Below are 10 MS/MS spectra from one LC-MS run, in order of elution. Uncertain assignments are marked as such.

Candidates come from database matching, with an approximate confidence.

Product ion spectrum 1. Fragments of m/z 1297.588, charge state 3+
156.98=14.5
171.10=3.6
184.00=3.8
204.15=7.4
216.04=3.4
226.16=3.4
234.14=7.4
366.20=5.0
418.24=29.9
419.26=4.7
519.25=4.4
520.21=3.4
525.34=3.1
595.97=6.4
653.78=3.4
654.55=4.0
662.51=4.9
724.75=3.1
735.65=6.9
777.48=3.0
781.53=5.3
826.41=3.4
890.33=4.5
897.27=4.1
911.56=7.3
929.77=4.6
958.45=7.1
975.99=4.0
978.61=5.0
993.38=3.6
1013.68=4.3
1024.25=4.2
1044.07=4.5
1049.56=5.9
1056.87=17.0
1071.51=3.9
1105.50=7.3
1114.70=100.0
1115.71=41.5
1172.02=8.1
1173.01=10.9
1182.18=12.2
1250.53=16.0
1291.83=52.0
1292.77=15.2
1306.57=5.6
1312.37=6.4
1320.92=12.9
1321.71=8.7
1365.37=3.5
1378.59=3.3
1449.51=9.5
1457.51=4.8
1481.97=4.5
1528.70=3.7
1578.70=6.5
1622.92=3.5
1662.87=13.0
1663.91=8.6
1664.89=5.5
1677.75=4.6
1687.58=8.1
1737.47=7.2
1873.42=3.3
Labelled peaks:
234.14 → y2+
418.24 → y4+
419.26 → y4+ iso1
519.25 → y5+
525.34 → b10++
653.78 → b12++
662.51 → b6+
958.45 → y17++
978.61 → b9+
993.38 → y9+
1049.56 → b10+
1056.87 → b19++ or y19-H2O++
1105.50 → y20-H2O++
1114.70 → y20++
1172.02 → y21++
1173.01 → b21-H2O++ or y32-H2O+++
1182.18 → b21++
1250.53 → y12+
1291.83 → prec-H2O+++
1306.57 → b12+
1320.92 → b23++
1449.51 → b26++
1528.70 → y14+
1578.70 → b28++
1677.75 → b30-H2O++
1737.47 → b31++
Possible sequences:
* RVTFSATSQAQELQ[+0.9840]DPSQHSYYDSGLEESETPSSK (50%)
* RVTFSATSQAQELQDPSQ[+0.9840]HSYYDSGLEESETPSSK (35%)
The peaks do not settle the modification site.
Species: Mus musculus; Precursor neutral mass: 3889.742 Da

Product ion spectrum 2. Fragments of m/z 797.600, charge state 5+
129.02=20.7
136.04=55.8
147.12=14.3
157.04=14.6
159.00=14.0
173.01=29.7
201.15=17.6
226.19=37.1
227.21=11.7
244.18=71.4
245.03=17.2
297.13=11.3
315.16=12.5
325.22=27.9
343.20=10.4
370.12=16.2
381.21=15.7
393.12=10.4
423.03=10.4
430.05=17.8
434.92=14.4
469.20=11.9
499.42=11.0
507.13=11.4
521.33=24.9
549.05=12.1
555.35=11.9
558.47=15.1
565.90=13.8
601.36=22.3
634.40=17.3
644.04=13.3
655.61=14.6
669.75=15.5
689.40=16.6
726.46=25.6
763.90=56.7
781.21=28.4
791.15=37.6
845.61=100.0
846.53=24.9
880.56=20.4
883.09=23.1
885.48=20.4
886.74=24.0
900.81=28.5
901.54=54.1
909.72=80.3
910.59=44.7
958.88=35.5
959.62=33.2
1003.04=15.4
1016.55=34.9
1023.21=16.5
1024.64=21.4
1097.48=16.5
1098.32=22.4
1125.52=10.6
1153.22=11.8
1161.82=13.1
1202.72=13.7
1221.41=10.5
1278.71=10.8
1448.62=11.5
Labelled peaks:
136.04 → imm. Y
147.12 → y1+
159.00 → imm. W
226.19 → y2-H2O+ or b3-H2O+
244.18 → y2+ or b3+
325.22 → b4-H2O+
343.20 → b4+
381.21 → y3+
469.20 → b6-H2O+
499.42 → b11++
763.90 → y14++
845.61 → y15++
909.72 → y16++
1024.64 → y8+
1097.48 → y19++
1161.82 → y20++
Possible sequences:
* AATVSGPQSTPHLYGPPQYNVQYSGSATVKDTLWHPK via the M+1 peak (85%)
Species: Mus musculus; Precursor neutral mass: 3982.964 Da (M+1 peak); Residues whose order the peaks leave open: A1-V4, S5-P11, H12-P17, Y19-V21, S24-V29, K30-W34, H35-P36

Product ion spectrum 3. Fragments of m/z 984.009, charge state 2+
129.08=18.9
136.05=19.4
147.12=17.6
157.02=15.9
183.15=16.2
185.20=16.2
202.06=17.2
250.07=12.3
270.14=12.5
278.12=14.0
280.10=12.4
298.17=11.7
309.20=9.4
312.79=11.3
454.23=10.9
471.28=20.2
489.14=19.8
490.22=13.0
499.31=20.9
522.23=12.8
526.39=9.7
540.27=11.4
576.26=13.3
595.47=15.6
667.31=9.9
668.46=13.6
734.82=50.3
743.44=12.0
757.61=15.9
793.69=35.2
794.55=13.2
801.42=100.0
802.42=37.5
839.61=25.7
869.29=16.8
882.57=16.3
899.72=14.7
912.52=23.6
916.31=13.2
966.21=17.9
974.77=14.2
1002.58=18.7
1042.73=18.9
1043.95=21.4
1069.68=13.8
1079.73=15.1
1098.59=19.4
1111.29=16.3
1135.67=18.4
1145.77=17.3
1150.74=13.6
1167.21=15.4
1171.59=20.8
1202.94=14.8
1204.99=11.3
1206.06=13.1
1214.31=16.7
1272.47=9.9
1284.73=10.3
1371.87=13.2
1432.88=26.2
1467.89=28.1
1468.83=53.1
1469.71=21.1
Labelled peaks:
129.08 → y1-H2O+
147.12 → y1+
202.06 → b2+
471.28 → a5+ or y5-H2O+
489.14 → y5+
499.31 → b5+
576.26 → y6+
734.82 → y14++
801.42 → y8+
802.42 → y8+ iso1
1171.59 → y11+
1284.73 → y12+
1371.87 → y13+
1468.83 → y14+
1469.71 → y14+ iso1
Possible sequences:
* SNSPLPSIQ[+0.9840]LQPQSPSASK (70%)
* SNSPLPSIQLQ[+0.9840]PQSPSASK (15%)
* SNSPLPSIQLQPQ[+0.9840]SPSASK (10%)
The peaks do not settle the modification site.
Species: Mus musculus; Precursor neutral mass: 1966.003 Da

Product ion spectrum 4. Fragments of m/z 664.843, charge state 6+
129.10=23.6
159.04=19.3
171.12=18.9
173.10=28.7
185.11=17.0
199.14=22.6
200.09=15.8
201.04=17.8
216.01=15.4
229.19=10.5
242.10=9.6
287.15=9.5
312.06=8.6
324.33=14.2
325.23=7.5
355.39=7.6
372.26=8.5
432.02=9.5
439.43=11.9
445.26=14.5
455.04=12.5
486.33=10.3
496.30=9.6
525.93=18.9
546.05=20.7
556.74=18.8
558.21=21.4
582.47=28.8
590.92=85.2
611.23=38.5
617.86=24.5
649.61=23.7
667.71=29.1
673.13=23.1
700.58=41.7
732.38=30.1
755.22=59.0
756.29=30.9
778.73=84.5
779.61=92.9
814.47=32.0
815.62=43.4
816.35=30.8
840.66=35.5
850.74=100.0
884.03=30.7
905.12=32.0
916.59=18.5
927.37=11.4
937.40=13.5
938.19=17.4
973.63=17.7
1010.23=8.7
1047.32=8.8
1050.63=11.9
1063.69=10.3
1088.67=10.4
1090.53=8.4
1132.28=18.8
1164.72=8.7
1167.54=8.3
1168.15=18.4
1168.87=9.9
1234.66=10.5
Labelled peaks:
173.10 → b2+
287.15 → b3+
445.26 → y3+
525.93 → b10++
582.47 → b11++
590.92 → y10++
617.86 → b12++
667.71 → b13++
755.22 → y20+++
778.73 → y21+++
840.66 → y15++
850.74 → y23+++
905.12 → y16++
916.59 → y25+++
937.40 → b9+
973.63 → y17++
1050.63 → b10+
1088.67 → y19++
1132.28 → y20++
1167.54 → y21++
1234.66 → b12+
Possible sequences:
* ATNPSEHTVILAVVSQASDDHEEASVLPLLHAGFNRR via the M+3 peak (98%)
Species: Mus musculus; Precursor neutral mass: 3983.014 Da (M+3 peak); Residues whose order the peaks leave open: A1-T2, P4-V9, S15-Q16, E23-L27, P28-F34, N35-R37

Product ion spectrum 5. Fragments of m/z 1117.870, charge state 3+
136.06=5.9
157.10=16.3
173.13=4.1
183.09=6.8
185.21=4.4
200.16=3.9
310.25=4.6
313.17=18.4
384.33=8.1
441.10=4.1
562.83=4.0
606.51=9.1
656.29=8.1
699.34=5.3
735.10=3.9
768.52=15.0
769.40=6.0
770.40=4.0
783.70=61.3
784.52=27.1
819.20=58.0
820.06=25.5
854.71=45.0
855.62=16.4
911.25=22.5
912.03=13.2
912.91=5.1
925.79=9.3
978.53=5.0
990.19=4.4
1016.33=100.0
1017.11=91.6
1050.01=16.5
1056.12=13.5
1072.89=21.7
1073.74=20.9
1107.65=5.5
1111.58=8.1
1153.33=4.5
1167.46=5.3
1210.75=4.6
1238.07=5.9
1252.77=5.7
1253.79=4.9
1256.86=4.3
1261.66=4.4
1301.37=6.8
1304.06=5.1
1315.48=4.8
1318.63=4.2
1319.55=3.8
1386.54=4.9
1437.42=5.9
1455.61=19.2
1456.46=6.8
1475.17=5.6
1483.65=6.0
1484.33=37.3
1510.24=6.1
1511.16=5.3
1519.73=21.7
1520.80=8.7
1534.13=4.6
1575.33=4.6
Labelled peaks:
157.10 → a2+ or y1-H2O+
185.21 → b2+
313.17 → b3+
384.33 → b4+
441.10 → b5+
562.83 → y10++
606.51 → y11++
656.29 → y12++
699.34 → y13++
735.10 → y14++
783.70 → y15++
819.20 → y16++
854.71 → y17++
911.25 → y18++ or y8+
1016.33 → y20++
1056.12 → y31+++
1072.89 → y21++
1107.65 → y10-NH3+
1111.58 → prec-H2O+++
1455.61 → y28++
1475.17 → y29-H2O++
1484.33 → y29++
1519.73 → y30++
Possible sequences:
* AIQAGCSQDDDCLPLLAAPASVSGRPGSSFNFR via the M+1 peak (90%)
Species: Mus musculus; Precursor neutral mass: 3350.588 Da (M+1 peak); Residues whose order the peaks leave open: A1-I2, C6-C12, P14-L16, G24-R33

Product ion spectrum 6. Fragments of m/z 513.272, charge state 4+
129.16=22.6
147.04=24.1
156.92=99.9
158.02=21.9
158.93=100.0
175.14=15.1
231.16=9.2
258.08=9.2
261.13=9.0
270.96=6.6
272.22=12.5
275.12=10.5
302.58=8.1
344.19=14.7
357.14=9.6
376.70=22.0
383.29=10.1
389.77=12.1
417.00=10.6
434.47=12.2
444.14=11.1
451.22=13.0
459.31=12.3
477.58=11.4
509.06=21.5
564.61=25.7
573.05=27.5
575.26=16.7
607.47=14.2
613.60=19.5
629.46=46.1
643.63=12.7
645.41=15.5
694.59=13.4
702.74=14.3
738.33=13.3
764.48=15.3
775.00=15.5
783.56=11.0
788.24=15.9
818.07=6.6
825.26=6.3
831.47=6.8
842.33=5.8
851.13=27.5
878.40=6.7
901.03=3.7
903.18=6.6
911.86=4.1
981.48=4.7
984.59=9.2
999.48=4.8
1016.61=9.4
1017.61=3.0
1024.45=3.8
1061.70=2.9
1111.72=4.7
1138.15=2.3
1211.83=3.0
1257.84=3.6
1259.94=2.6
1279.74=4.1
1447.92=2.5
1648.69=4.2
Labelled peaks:
129.16 → y1-H2O+
147.04 → y1+
158.93 → imm. W
231.16 → b2+
258.08 → y2-NH3+
275.12 → y2+
344.19 → b3+
451.22 → y7++
459.31 → b4+
509.06 → y8++
573.05 → y9++
575.26 → b9++
629.46 → y10++
645.41 → b5+
702.74 → y11++
788.24 → y6+
831.47 → b13++
901.03 → y14-H2O++
999.48 → y8-NH3+
1016.61 → y8+
1017.61 → y8+ iso1
1257.84 → y10+
Possible sequences:
* TELDWFLQDLDREIKK via the M+1 peak (99%)
Species: Mus musculus; Precursor neutral mass: 2049.059 Da (M+1 peak); Residues whose order the peaks leave open: T1-E2, D11-E13

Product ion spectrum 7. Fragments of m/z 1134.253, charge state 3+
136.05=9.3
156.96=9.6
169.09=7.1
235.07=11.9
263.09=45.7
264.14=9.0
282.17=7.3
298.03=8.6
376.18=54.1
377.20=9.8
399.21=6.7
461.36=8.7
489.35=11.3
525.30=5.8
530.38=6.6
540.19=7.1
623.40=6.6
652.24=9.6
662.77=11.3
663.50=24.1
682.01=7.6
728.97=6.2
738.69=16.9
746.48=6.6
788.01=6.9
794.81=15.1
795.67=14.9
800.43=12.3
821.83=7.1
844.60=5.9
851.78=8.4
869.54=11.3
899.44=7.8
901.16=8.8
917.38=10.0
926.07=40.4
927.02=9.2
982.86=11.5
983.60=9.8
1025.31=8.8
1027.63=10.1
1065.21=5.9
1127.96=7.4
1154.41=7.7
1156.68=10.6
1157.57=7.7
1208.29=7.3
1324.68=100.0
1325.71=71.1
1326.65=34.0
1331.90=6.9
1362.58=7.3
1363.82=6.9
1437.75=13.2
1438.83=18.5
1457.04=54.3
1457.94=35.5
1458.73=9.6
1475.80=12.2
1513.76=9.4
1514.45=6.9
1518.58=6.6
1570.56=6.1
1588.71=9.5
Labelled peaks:
136.05 → imm. Y
235.07 → a2+
263.09 → b2+
376.18 → b3+
377.20 → b3+ iso1
461.36 → a4+
489.35 → b4+
540.19 → y4+
662.77 → y12++
800.43 → y6+
899.44 → y7+
926.07 → b20++
982.86 → b21++
1027.63 → y9+
1156.68 → y10+
1157.57 → y10+ iso1
1324.68 → y12+
1325.71 → y12+ iso1
1437.75 → y13+
1457.04 → y30++
1513.76 → y31++
Possible sequences:
* VYLLPD[-18.0106]GREEGVGGSGGGPALLPAEGAVFLTTYR (20%)
* VYLLPDGRE[-18.0106]EGVGGSGGGPALLPAEGAVFLTTYR (10%)
* VYLLPDGREE[-18.0106]GVGGSGGGPALLPAEGAVFLTTYR (5%)
The peaks do not settle the modification site.
Precursor neutral mass: 3399.737 Da

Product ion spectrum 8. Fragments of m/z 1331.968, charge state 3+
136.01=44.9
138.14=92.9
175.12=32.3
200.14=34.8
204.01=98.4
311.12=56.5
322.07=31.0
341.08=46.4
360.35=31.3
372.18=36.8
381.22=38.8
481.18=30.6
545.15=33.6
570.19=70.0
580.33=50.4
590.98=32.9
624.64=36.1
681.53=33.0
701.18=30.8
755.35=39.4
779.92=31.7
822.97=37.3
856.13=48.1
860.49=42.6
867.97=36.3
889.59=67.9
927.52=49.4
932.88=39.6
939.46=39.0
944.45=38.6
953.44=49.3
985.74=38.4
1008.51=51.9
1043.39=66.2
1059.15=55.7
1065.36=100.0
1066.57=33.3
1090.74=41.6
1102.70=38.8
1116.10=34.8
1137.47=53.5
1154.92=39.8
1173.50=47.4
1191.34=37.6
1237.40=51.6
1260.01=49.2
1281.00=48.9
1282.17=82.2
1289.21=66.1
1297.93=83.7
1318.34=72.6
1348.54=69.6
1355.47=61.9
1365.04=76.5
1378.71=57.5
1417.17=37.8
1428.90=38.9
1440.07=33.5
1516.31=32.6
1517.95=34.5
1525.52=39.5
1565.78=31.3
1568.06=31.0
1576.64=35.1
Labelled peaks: -
Possible sequences: no peptide assigned
Precursor neutral mass: 3992.882 Da

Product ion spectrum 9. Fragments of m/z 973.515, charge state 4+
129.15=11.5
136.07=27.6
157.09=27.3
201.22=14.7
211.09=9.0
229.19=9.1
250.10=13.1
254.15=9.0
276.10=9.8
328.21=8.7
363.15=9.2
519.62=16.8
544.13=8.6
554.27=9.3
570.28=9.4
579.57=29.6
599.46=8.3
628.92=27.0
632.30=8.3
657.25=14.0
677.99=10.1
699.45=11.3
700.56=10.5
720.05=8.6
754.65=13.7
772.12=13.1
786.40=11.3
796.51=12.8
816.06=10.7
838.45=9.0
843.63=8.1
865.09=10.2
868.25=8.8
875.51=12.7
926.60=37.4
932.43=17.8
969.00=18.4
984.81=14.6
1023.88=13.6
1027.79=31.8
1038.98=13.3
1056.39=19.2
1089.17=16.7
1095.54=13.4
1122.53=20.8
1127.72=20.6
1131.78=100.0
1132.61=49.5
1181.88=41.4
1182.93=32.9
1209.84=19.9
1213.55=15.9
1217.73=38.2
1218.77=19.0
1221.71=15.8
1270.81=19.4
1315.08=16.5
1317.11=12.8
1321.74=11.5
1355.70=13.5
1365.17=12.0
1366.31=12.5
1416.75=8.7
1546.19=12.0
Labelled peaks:
136.07 → imm. Y
157.09 → y1-H2O+
201.22 → a2+
211.09 → b2-H2O+
229.19 → b2+
328.21 → b3+
628.92 → b11++
926.60 → y8+
969.00 → prec-H2O++++
1027.79 → y9+
1131.78 → y20++
1181.88 → y21++
1213.55 → y11+
1217.73 → y22++
1221.71 → y33+++
1355.70 → b12+
Possible sequences:
* EVVIQAIREFAVTATPEQYSLCEVSVTPEGVIKQR via the M+1 peak (90%)
Species: Mus musculus; Precursor neutral mass: 3890.031 Da (M+1 peak); Residues whose order the peaks leave open: E1-V2, I4-A11, P16-V24, S25-V26, P28-R35

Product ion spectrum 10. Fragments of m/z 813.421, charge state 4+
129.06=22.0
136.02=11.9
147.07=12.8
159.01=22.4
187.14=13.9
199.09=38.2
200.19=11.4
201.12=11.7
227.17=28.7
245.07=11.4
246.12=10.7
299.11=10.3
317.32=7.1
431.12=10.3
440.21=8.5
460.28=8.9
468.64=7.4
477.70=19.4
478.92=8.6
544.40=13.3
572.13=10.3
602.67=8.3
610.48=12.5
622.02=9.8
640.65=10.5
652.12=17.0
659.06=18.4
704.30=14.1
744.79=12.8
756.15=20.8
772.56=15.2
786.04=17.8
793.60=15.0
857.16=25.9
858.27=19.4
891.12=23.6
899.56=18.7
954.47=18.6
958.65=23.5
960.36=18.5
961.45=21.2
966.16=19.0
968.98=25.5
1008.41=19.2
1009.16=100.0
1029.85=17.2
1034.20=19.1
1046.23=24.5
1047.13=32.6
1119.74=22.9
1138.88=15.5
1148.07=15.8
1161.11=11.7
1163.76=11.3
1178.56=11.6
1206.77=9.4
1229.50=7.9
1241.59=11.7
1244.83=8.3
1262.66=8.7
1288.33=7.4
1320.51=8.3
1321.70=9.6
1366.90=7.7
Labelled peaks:
129.06 → y1-H2O+
147.07 → y1+
199.09 → a2+
227.17 → b2+
299.11 → y3-H2O+
317.32 → y3+
431.12 → y4+
544.40 → y5+
572.13 → b5+ or y15+++
756.15 → y13++
857.16 → y15++
899.56 → y8+
1029.85 → y18++
1119.74 → b19++
1138.88 → y20++
1288.33 → b22-H2O++
1321.70 → b11+
Possible sequences:
* LLSEERFVSMETDSDEKQLLNQILNAVK via the M+1 peak (85%)
Species: Mus musculus; Precursor neutral mass: 3249.655 Da (M+1 peak); Residues whose order the peaks leave open: S3-V8, S9-M10, T12-D13, S14-D15, E16-L19, N21-I23, A26-V27

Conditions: This sample is of Mus musculus origin. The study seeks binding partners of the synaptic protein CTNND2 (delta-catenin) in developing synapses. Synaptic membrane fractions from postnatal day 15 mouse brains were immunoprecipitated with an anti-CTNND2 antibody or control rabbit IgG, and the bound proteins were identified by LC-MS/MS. Sample details: strain: Swiss; material: brain synaptic membrane fraction; time: postnatal day 15. The proteins underwent trypsin digestion. The measurements used Orbitrap Fusion as the mass spectrometer and HCD for fragmentation. MS2 resolution: low (0.5 m/z tolerance).